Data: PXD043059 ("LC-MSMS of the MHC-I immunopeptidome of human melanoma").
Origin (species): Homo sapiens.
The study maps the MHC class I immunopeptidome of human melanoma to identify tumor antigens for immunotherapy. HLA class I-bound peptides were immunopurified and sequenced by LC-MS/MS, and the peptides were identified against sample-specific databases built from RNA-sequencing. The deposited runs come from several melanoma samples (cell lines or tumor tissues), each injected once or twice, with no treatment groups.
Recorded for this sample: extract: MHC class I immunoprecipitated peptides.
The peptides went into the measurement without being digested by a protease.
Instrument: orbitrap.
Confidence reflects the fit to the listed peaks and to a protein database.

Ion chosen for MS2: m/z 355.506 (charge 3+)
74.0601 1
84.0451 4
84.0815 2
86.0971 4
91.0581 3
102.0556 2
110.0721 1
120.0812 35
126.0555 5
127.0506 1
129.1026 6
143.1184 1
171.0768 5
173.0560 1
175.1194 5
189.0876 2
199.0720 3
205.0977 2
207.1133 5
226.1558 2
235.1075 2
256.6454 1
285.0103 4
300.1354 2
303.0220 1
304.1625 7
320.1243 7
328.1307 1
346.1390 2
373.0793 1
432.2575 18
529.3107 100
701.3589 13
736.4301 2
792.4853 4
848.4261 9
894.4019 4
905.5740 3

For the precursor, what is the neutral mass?
It comes to 1063.496 Da, via (m/z − 1.00728) × 3.

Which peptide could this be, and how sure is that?
* ESFGDPKER	0.99

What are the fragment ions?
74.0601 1 ?
84.0451 4 immonium E-H2O
84.0815 2 immonium K-NH3
86.0971 4 ?
91.0581 3 ?
102.0556 2 a1
110.0721 1 ?
120.0812 35 immonium F
126.0555 5 ?
127.0506 1 ?
129.1026 6 ?
143.1184 1 ?
171.0768 5 ?
173.0560 1 int. GD
175.1194 5 y1
189.0876 2 a2
199.0720 3 b2-H2O
205.0977 2 int. FG
207.1133 5 int. SF-CO
226.1558 2 int. PK
235.1075 2 int. SF
256.6454 1 y4-NH3++
285.0103 4 ?
300.1354 2 ?
303.0220 1 ?
304.1625 7 y2
320.1243 7 int. FGD
328.1307 1 ?
346.1390 2 b3-H2O
373.0793 1 ?
432.2575 18 y3
529.3107 100 y4
701.3589 13 y6
736.4301 2 ?
792.4853 4 ?
848.4261 9 y7
894.4019 4 ?
905.5740 3 ?

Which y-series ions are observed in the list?
y1, y2, y3, y4, y6 and y7.